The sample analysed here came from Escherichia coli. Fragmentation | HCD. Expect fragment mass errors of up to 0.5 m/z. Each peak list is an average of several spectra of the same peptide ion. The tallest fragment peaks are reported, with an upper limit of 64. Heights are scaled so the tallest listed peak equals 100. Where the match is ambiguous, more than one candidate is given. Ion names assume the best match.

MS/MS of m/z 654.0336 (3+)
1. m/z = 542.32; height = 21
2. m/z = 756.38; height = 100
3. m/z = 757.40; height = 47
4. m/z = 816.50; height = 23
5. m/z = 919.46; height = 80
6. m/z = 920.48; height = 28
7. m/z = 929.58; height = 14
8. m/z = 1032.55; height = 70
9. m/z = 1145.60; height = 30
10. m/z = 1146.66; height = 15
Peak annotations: b5 = 542.32, b7 +VD = 756.38, b8 +Y = 919.46, b9 +L = 1032.55, b10 +I = 1145.60, b7 iso1 = 757.40, b8 iso1 = 920.48, b10 iso1 = 1146.66
Ranking:
1. RAQSVVDYLISKGIPADK, 90%
Modified residues: none
Explained intensity: 91%
Protein's organism: Escherichia coli
Order not fixed by the main ion series: R1-V5, V6-D7, S11-K18